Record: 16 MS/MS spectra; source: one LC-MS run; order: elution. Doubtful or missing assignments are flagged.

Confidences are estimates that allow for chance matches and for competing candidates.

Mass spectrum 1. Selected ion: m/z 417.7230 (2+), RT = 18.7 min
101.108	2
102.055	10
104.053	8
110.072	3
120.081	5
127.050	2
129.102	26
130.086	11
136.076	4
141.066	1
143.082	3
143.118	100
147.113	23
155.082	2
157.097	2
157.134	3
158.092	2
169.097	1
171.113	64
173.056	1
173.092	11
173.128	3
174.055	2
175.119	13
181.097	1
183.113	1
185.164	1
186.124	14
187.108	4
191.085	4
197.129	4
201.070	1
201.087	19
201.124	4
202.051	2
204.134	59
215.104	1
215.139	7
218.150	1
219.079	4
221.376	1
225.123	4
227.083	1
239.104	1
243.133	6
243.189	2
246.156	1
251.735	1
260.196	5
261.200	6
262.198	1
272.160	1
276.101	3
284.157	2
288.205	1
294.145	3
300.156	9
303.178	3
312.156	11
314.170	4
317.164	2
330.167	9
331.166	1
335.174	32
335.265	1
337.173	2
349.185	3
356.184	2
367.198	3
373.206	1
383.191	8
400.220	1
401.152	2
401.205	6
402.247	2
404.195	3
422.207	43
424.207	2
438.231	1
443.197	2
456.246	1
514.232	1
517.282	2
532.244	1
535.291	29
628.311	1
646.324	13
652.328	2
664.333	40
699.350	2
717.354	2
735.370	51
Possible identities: {"VAELSMGK": "99%"}
Mass error: -0.3 ppm
Matched intensity: 84%
Cleavages seen: 7 of 7
Measured neutral mass: 833.431 Da
Specificity: one end was not made by the enzyme
Peak annotations: {"147.113": "y(1)", "204.134": "y(2)", "335.174": "y(3)", "422.207": "y(4)", "535.291": "y(5)", "664.333": "y(6)", "735.370": "y(7)", "171.113": "b(2)", "300.156": "b(3)", "129.102": "y(1)-H2O", "130.086": "y(1)-NH3", "186.124": "y(2)-H2O", "187.108": "y(2)-NH3", "317.164": "y(3)-H2O", "404.195": "y(4)-H2O", "517.282": "y(5)-H2O", "646.324": "y(6)-H2O", "717.354": "y(7)-H2O", "143.118": "a(2)", "272.160": "a(3)", "173.092": "int(AE-CO)", "173.128": "int(LS-CO)", "183.113": "int(LS-H2O)", "191.085": "int(SM-CO)", "201.070": "int(SM-H2O)", "201.087": "int(AE)", "201.124": "int(LS)", "215.139": "int(EL-CO)", "219.079": "int(SM)", "225.123": "int(EL-H2O)", "243.133": "int(EL)", "276.101": "int(SMG)", "312.156": "int(ELS-H2O)", "314.170": "int(AEL)", "330.167": "int(ELS)", "401.205": "int(AELS)", "101.108": "K immonium", "102.055": "E immonium", "104.053": "M immonium"}

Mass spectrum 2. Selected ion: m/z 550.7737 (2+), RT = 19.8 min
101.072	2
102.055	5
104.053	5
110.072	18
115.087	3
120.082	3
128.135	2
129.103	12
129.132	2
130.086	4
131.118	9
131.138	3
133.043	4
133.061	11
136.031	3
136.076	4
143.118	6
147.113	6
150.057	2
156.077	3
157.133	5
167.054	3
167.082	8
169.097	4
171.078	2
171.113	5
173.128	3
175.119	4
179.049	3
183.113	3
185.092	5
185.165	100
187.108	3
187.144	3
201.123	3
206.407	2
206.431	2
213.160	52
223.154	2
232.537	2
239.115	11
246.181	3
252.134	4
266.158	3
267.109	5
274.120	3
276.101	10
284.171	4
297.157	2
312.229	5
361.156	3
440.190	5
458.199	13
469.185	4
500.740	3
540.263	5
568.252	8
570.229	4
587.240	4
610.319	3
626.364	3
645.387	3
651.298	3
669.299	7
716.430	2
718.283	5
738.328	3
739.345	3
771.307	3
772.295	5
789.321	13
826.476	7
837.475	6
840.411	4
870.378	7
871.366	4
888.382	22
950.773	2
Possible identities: {"VIVAMEHTSN": "99%"}
Mass error: -0.3 ppm
Matched intensity: 58%
Cleavages seen: 6 of 9
Measured neutral mass: 1099.533 Da
Specificity: one end was not made by the enzyme
Peak annotations: {"133.061": "y(1)", "458.199": "y(4)", "587.240": "y(5)", "718.283": "y(6)", "789.321": "y(7)", "888.382": "y(8)", "213.160": "b(2)", "312.229": "b(3)", "440.190": "y(4)-H2O", "771.307": "y(7)-H2O", "772.295": "y(7)-NH3", "870.378": "y(8)-H2O", "871.366": "y(8)-NH3", "185.165": "a(2)", "143.118": "int(VA-CO)", "171.113": "int(VA)", "239.115": "int(HT)", "267.109": "int(EH)", "469.185": "int(AMEH)", "102.055": "E immonium", "104.053": "M immonium", "110.072": "H immonium"}

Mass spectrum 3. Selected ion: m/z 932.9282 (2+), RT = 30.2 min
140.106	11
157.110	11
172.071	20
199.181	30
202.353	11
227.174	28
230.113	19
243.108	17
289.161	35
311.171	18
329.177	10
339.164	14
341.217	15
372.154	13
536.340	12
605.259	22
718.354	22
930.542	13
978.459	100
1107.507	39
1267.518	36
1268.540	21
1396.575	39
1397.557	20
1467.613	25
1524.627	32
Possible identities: {"ILNGAEC(+57.02)EPYLNSDNR": "99%"}
Mass error: -0.1 ppm
Matched intensity: 73%
Cleavages seen: 10 of 15
Measured neutral mass: 1863.842 Da
Specificity: one end was not made by the enzyme
Peak annotations: {"289.161": "y(2)", "605.259": "y(5)", "718.354": "y(6)", "978.459": "y(8)", "1107.507": "y(9)", "1267.518": "y(10)", "1396.575": "y(11)", "1467.613": "y(12)", "1524.627": "y(13)", "227.174": "b(2)", "341.217": "b(3)", "199.181": "a(2)", "172.071": "int(NG)", "243.108": "int(NGA)"}

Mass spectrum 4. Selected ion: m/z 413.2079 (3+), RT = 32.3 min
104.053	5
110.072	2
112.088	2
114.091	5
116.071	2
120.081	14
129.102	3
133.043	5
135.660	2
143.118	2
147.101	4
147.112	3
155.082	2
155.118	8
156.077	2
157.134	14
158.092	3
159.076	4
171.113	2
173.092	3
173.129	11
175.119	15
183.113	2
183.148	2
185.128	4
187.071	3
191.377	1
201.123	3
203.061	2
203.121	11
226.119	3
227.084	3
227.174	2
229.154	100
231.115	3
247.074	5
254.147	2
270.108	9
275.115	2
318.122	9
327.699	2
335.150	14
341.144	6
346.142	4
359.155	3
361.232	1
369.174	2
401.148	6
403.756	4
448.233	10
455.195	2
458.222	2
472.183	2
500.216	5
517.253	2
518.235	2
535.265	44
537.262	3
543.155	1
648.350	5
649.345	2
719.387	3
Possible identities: {"VMDATAISLC(+57.02)R isolated at M+1": "99%"}
Matched intensity: 35%
Cleavages seen: 8 of 10
Measured neutral mass: 1236.602 Da (M+1 peak)
Peak annotations: {"175.119": "y(1)", "335.150": "y(2)", "448.233": "y(3)", "535.265": "y(4)", "648.350": "y(5)", "719.387": "y(6)", "231.115": "b(2)", "346.142": "b(3)", "158.092": "y(1)-NH3", "318.122": "y(2)-NH3", "517.253": "y(4)-H2O", "500.216": "b(5)-H2O", "203.121": "a(2)", "359.155": "int(DATA)", "104.053": "M immonium", "112.088": "R-NH3 immonium", "133.043": "C(cam) immonium"}

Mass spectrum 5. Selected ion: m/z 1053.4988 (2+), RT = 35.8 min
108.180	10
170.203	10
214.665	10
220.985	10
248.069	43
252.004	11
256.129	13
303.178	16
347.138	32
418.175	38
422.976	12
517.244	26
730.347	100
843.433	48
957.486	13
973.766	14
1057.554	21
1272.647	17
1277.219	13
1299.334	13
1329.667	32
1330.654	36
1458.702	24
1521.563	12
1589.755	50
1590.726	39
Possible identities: {"SC(+57.02)VAVMEGGSATIIPNSEGAR": "99%"}
Mass error: -2.4 ppm
Matched intensity: 67%
Cleavages seen: 11 of 20
Measured neutral mass: 2104.983 Da
Specificity: one end was not made by the enzyme
Peak annotations: {"303.178": "y(3)", "730.347": "y(7)", "843.433": "y(8)", "1057.554": "y(10)", "1272.647": "y(13)", "1329.667": "y(14)", "1458.702": "y(15)", "1589.755": "y(16)", "248.069": "b(2)", "347.138": "b(3)", "418.175": "b(4)", "517.244": "b(5)"}

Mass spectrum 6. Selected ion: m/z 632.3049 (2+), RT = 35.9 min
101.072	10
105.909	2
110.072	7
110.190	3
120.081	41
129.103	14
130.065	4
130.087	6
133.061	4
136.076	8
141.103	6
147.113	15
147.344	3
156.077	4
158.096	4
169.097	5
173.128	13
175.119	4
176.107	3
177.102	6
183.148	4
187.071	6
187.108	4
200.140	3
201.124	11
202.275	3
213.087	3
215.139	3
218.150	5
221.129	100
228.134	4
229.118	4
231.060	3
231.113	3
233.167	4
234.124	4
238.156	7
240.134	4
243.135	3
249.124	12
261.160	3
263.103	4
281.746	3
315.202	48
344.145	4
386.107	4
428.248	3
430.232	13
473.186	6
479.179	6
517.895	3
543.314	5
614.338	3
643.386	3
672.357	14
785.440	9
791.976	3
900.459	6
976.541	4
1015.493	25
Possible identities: {"TFDDIEIDPAK": "90%"}
Mass error: -6.2 ppm
Matched intensity: 73%
Cleavages seen: 9 of 10
Measured neutral mass: 1262.595 Da
Specificity: one end was not made by the enzyme
Peak annotations: {"147.113": "y(1)", "218.150": "y(2)", "315.202": "y(3)", "430.232": "y(4)", "543.314": "y(5)", "672.357": "y(6)", "785.440": "y(7)", "900.459": "y(8)", "1015.493": "y(9)", "249.124": "b(2)", "479.179": "b(4)", "129.103": "y(1)-H2O", "130.087": "y(1)-NH3", "200.140": "y(2)-H2O", "201.124": "y(2)-NH3", "231.113": "b(2)-H2O", "221.129": "a(2)", "141.103": "int(PA-CO)", "169.097": "int(PA)", "213.087": "int(DP)", "215.139": "int(IE-CO)", "229.118": "int(DI)", "231.060": "int(DD)", "243.135": "int(IE)", "263.103": "int(FD)", "344.145": "int(DDI)", "473.186": "int(DDIE)", "120.081": "F immonium"}

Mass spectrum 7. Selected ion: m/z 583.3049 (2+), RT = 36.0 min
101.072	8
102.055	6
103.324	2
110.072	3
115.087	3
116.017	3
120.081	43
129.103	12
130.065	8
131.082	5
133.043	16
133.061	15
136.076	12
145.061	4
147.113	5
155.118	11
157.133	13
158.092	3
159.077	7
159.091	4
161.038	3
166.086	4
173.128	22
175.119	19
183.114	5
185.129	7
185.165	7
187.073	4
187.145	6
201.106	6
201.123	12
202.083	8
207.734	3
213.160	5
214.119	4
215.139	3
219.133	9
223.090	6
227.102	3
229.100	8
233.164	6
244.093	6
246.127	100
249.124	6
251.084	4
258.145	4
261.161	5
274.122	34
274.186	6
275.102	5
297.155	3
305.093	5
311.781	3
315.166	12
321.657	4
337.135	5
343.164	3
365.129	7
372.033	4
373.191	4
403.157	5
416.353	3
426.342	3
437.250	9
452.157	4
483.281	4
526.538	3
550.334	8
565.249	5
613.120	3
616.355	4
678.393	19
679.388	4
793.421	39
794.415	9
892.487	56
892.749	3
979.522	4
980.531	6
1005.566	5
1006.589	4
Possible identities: {"C(+57.02)LVDQIYVR": "99%"}
Mass error: -0.8 ppm
Matched intensity: 48%
Cleavages seen: 8 of 8
Measured neutral mass: 1164.595 Da
Specificity: one end was not made by the enzyme
Peak annotations: {"175.119": "y(1)", "274.186": "y(2)", "437.250": "y(3)", "550.334": "y(4)", "678.393": "y(5)", "793.421": "y(6)", "892.487": "y(7)", "1005.566": "y(8)", "274.122": "b(2)", "373.191": "b(3)", "158.092": "y(1)-NH3", "133.043": "a(1)", "246.127": "a(2)", "185.165": "int(LV-CO)", "213.160": "int(LV)", "244.093": "int(DQ)", "343.164": "int(VDQ)", "101.072": "Q immonium", "136.076": "Y immonium"}

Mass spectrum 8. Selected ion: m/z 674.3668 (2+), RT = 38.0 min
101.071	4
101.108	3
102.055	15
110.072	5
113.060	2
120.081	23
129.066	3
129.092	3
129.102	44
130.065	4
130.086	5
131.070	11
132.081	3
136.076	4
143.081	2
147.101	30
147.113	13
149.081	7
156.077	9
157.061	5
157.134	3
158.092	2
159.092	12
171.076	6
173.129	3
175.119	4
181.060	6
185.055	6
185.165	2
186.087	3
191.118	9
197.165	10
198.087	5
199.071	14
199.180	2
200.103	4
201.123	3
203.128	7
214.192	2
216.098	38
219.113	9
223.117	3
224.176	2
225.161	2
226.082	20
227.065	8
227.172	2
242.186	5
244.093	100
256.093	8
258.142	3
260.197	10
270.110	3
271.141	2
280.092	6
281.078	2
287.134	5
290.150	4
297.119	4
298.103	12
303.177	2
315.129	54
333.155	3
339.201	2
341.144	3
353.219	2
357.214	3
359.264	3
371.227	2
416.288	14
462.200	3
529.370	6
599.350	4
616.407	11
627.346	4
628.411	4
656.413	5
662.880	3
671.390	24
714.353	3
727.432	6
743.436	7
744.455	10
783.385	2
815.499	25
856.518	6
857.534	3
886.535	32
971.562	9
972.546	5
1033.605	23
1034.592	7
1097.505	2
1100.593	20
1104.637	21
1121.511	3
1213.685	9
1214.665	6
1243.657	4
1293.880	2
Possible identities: {"NEAFAAQSLGVIK": "99%"}
Mass error: -0.3 ppm
Matched intensity: 62%
Cleavages seen: 11 of 12
Measured neutral mass: 1346.719 Da
Specificity: one end was not made by the enzyme
Peak annotations: {"147.113": "y(1)", "260.197": "y(2)", "359.264": "y(3)", "416.288": "y(4)", "529.370": "y(5)", "616.407": "y(6)", "744.455": "y(7)", "815.499": "y(8)", "886.535": "y(9)", "1033.605": "y(10)", "1104.637": "y(11)", "244.093": "b(2)", "315.129": "b(3)", "462.200": "b(4)", "129.102": "y(1)-H2O", "130.086": "y(1)-NH3", "242.186": "y(2)-H2O", "727.432": "y(7)-NH3", "226.082": "b(2)-H2O", "227.065": "b(2)-NH3", "297.119": "b(3)-H2O", "298.103": "b(3)-NH3", "216.098": "a(2)", "287.134": "a(3)", "143.081": "int(AA)", "173.129": "int(SL-CO)", "191.118": "int(AF-CO)", "200.103": "int(AQ)", "201.123": "int(SL)", "219.113": "int(AF)", "258.142": "int(SLG)", "271.141": "int(AAQ)", "290.150": "int(AFA)", "357.214": "int(SLGV)", "101.071": "Q immonium", "101.108": "K immonium", "102.055": "E immonium", "120.081": "F immonium"}

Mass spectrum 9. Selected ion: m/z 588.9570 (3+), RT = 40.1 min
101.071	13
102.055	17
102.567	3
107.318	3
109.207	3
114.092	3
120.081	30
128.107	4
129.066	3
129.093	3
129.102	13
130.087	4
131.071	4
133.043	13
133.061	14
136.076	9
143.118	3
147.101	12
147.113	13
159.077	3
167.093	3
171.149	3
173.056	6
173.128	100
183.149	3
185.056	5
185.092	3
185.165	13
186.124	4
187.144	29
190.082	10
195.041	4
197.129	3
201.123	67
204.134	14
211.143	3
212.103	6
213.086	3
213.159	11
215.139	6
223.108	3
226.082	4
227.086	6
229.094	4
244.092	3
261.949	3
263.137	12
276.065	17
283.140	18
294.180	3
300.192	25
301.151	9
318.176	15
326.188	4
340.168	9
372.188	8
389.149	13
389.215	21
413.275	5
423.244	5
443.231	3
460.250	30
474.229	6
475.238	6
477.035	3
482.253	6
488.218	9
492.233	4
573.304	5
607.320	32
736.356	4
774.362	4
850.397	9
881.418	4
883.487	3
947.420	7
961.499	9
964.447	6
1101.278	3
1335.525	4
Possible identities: {"TVVLC(+57.02)DINNEFAANGK": "99%"}
Mass error: -1.2 ppm
Matched intensity: 66%
Cleavages seen: 13 of 15
Measured neutral mass: 1763.849 Da
Specificity: one end was not made by the enzyme
Peak annotations: {"147.113": "y(1)", "204.134": "y(2)", "318.176": "y(3)", "389.215": "y(4)", "460.250": "y(5)", "607.320": "y(6)", "736.356": "y(7)", "850.397": "y(8)", "964.447": "y(9)", "201.123": "b(2)", "300.192": "b(3)", "413.275": "b(4)", "573.304": "b(5)", "129.102": "y(1)-H2O", "130.087": "y(1)-NH3", "186.124": "y(2)-H2O", "301.151": "y(3)-NH3", "372.188": "y(4)-NH3", "443.231": "y(5)-NH3", "947.420": "y(9)-NH3", "774.362": "y(14)-NH3²⁺", "173.128": "a(2)", "185.165": "int(VL-CO)", "213.159": "int(VL)", "226.082": "int(NE-H2O)", "229.094": "int(NN)", "244.092": "int(NE)", "276.065": "int(C(+57.02)D)", "389.149": "int(LC(+57.02)D)", "488.218": "int(VLC(+57.02)D)", "102.055": "E immonium", "120.081": "F immonium", "133.043": "C(cam) immonium"}

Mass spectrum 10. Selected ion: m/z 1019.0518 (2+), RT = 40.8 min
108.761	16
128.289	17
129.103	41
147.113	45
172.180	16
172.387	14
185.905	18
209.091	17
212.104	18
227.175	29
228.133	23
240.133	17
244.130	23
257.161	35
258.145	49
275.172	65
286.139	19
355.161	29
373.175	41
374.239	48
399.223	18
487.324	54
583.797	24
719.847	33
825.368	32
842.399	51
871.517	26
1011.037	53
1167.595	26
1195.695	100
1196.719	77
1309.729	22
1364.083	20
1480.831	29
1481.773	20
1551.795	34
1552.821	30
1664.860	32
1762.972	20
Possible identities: unassigned
Measured neutral mass: 2036.089 Da

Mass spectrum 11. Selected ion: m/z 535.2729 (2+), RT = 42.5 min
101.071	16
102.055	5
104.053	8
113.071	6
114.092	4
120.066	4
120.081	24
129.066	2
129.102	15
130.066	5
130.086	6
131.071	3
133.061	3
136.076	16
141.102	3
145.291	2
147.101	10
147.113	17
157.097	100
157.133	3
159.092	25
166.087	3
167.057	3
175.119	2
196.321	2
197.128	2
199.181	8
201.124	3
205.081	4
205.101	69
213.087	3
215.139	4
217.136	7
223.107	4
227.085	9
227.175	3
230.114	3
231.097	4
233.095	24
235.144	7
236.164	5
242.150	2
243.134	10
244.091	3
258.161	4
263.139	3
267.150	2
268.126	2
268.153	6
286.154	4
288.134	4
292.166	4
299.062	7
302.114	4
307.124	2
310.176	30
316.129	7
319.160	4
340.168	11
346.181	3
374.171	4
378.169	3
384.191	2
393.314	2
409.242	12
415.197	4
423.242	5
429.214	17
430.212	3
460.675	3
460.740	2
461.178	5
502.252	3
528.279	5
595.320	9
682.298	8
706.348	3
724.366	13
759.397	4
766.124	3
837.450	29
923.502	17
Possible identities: {"TMIEWVYK": "99%"}
Mass error: -0.1 ppm
Matched intensity: 43%
Cleavages seen: 6 of 7
Measured neutral mass: 1068.531 Da
Specificity: one end was not made by the enzyme
Peak annotations: {"147.113": "y(1)", "310.176": "y(2)", "409.242": "y(3)", "595.320": "y(4)", "724.366": "y(5)", "837.450": "y(6)", "233.095": "b(2)", "346.181": "b(3)", "129.102": "y(1)-H2O", "130.086": "y(1)-NH3", "292.166": "y(2)-H2O", "205.101": "a(2)", "415.197": "int(EWV)", "429.214": "int(IEW)", "528.279": "int(IEWV)", "102.055": "E immonium", "104.053": "M immonium", "136.076": "Y immonium", "159.092": "W immonium"}

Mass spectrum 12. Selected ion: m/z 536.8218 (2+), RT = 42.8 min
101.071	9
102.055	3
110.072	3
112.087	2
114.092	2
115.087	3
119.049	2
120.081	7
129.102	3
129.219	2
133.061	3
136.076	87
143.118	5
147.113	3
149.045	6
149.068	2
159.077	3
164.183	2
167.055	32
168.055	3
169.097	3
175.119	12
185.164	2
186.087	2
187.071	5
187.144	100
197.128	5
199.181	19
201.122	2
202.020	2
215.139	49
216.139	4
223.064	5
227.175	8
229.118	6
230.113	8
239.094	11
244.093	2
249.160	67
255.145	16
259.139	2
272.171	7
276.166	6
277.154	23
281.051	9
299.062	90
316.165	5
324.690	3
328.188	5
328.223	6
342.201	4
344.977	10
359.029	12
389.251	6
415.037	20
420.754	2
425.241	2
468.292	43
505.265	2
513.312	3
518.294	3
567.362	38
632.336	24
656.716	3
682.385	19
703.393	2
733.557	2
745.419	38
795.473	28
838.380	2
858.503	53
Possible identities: {"TLLLNELTR": "99%"}
Mass error: +0.2 ppm
Matched intensity: 32%
Cleavages seen: 7 of 8
Measured neutral mass: 1071.629 Da
Specificity: one end was not made by the enzyme
Peak annotations: {"175.119": "y(1)", "276.166": "y(2)", "389.251": "y(3)", "518.294": "y(4)", "632.336": "y(5)", "745.419": "y(6)", "858.503": "y(7)", "215.139": "b(2)", "328.223": "b(3)", "259.139": "y(2)-NH3", "420.754": "y(7)-H2O²⁺", "197.128": "b(2)-H2O", "187.144": "a(2)", "102.055": "E immonium", "112.087": "R-NH3 immonium"}

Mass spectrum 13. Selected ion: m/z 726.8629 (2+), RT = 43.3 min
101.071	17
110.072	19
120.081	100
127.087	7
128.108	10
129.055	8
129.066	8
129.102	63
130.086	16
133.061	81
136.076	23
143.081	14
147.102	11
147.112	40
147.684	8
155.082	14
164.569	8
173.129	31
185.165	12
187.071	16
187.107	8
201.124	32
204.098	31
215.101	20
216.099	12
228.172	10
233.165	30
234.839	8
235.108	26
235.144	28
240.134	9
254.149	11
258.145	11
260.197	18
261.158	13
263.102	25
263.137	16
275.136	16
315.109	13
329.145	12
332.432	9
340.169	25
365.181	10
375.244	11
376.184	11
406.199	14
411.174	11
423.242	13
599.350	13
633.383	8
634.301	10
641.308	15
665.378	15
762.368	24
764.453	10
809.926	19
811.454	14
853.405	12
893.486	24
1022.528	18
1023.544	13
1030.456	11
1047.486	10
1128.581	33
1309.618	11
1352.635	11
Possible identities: {"VDNTEEVYEILK isolated at M+1": "85%"}
Matched intensity: 23%
Cleavages seen: 9 of 11
Measured neutral mass: 1451.711 Da (M+1 peak)
Peak annotations: {"147.112": "y(1)", "260.197": "y(2)", "665.378": "y(5)", "764.453": "y(6)", "893.486": "y(7)", "1022.528": "y(8)", "1352.635": "y(11)", "215.101": "b(2)", "329.145": "b(3)", "129.102": "y(1)-H2O", "130.086": "y(1)-NH3", "187.107": "a(2)", "136.076": "Y immonium"}

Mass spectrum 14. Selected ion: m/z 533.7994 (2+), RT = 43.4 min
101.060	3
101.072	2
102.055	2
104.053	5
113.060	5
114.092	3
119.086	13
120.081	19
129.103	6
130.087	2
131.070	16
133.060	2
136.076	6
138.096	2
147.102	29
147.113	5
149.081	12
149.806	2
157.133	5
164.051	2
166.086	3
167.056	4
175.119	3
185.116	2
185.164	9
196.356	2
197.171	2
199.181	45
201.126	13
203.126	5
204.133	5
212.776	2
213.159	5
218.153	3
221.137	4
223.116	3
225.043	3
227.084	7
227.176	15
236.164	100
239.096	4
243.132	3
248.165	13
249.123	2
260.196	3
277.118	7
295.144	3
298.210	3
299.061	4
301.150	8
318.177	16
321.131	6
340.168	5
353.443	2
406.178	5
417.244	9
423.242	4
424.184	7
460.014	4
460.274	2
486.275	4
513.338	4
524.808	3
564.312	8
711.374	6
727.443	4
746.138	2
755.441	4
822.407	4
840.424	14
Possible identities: {"IIEFFVNGK": "99%"}
Mass error: -1.5 ppm
Matched intensity: 33%
Cleavages seen: 7 of 8
Measured neutral mass: 1065.584 Da
Specificity: one end was not made by the enzyme
Peak annotations: {"147.113": "y(1)", "204.133": "y(2)", "318.177": "y(3)", "417.244": "y(4)", "564.312": "y(5)", "711.374": "y(6)", "840.424": "y(7)", "227.176": "b(2)", "129.103": "y(1)-H2O", "130.087": "y(1)-NH3", "301.150": "y(3)-NH3", "822.407": "y(7)-H2O", "199.181": "a(2)", "406.178": "int(EFF-H2O)", "424.184": "int(EFF)", "102.055": "E immonium", "120.081": "F immonium"}

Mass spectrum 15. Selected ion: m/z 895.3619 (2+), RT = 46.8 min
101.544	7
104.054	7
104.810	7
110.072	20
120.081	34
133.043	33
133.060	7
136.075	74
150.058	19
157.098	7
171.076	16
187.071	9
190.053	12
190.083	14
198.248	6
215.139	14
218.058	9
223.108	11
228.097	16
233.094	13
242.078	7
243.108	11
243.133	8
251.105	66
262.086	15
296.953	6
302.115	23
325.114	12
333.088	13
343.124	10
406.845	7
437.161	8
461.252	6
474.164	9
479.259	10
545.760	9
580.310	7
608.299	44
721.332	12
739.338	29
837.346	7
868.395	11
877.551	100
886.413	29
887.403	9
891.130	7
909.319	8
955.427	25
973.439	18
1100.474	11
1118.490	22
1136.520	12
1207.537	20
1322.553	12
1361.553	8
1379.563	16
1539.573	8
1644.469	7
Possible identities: {"EIVHEMFSYADGC(+57.02)TM": "99%"}
Mass error: -3.6 ppm
Matched intensity: 60%
Cleavages seen: 11 of 14
Measured neutral mass: 1788.709 Da
Specificity: one end was not made by the enzyme
Peak annotations: {"150.058": "y(1)", "251.105": "y(2)", "243.133": "b(2)", "479.259": "b(4)", "608.299": "b(5)", "739.338": "b(6)", "886.413": "b(7)", "973.439": "b(8)", "1136.520": "b(9)", "1207.537": "b(10)", "1322.553": "b(11)", "233.094": "y(2)-H2O", "461.252": "b(4)-H2O", "721.332": "b(6)-H2O", "868.395": "b(7)-H2O", "955.427": "b(8)-H2O", "1118.490": "b(9)-H2O", "215.139": "a(2)", "580.310": "a(5)", "187.071": "int(AD)", "218.058": "int(GC(+57.02))", "262.086": "int(C(+57.02)T)", "333.088": "int(DGC(+57.02))", "104.054": "M immonium", "110.072": "H immonium", "120.081": "F immonium", "133.043": "C(cam) immonium", "136.075": "Y immonium"}

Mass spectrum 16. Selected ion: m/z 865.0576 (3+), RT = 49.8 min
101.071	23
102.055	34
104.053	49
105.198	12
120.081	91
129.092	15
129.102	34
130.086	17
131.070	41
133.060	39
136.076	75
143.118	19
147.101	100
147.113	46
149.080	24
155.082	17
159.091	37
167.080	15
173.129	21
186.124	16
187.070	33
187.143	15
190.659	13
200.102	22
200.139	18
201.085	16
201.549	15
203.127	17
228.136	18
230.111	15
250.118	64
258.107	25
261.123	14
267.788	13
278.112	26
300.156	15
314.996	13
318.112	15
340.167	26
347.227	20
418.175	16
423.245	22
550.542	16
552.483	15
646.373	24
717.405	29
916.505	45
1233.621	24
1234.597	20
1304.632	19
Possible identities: {"NYSGDVMNFEMAGEMAQAEGITVK isolated at M+1": "90%"}
Matched intensity: 56%
Cleavages seen: 9 of 23
Measured neutral mass: 2592.151 Da (M+1 peak)
Peak annotations: {"147.113": "y(1)", "347.227": "y(3)", "646.373": "y(6)", "717.405": "y(7)", "423.245": "y(8)²⁺", "916.505": "y(9)", "1233.621": "y(12)", "1304.632": "y(13)", "278.112": "b(2)", "129.102": "y(1)-H2O", "130.086": "y(1)-NH3", "250.118": "a(2)", "187.070": "int(GE)", "200.102": "int(AQ)", "201.085": "int(AE)", "258.107": "int(AGE)", "300.156": "int(EGI)", "318.112": "int(GEM)", "101.071": "Q immonium", "102.055": "E immonium", "104.053": "M immonium", "120.081": "F immonium", "136.076": "Y immonium"}

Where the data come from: Cleaved with trypsin. Instrument: Q Exactive HF; fragmentation: HCD.